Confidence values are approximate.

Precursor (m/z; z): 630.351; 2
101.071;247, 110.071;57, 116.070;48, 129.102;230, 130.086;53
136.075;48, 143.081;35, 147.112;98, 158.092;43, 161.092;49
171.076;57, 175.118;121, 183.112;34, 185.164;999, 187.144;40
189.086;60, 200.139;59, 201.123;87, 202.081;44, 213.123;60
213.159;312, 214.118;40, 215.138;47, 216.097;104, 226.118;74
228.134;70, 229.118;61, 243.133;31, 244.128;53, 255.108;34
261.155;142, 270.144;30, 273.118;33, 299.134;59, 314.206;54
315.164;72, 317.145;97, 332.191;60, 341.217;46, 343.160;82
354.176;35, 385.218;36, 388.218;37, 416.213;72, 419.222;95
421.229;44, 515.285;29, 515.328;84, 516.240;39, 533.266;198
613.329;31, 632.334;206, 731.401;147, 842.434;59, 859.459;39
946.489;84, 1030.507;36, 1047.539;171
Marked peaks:
- 101.071: imm(Q)
- 129.102: y1-H2O
- 130.086: y1-NH3
- 147.112: y1
- 161.092: TS-CO internal
- 171.076: TS-H2O internal
- 185.164: a2
- 187.144: IT-CO internal
- 189.086: TS internal
- 200.139: QV-CO internal
- 202.081: NS internal
- 213.159: b2
- 214.118: VN internal
- 215.138: IT internal
- 216.097: SQ internal
- 228.134: QV internal
- 244.128: y2-NH3
- 255.108: NSA-H2O internal
- 261.155: y2
- 273.118: NSA internal
- 299.134: TSQ-H2O internal
- 314.206: b3
- 315.164: y3-NH3
- 317.145: TSQ internal
- 332.191: y3
- 416.213: TSQV internal
- 419.222: y4
- 421.229: y8-H2O^2+
- 516.240: y5-NH3
- 533.266: y5
- 632.334: y6
- 731.401: y7
- 842.434: y8-NH3
- 859.459: y8
- 946.489: y9
- 1030.507: y10-NH3
- 1047.539: y10
Potential peptides: {"VITSQVVNSANK": "near certain"}
PTMs: none | Formula: C53H94N16O19 | Theoretical neutral mass: 1258.6881 Da | Share of listed intensity explained: 80% | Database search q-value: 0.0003 | Measured neutral mass: 1258.687 Da | Cleavage: one end was not made by the enzyme

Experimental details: The sample was taken from Rattus norvegicus. Experimental condition: method: nanoLC-MS/MS, data-dependent acquisition, label-free. Proteins were cut into peptides with trypsin.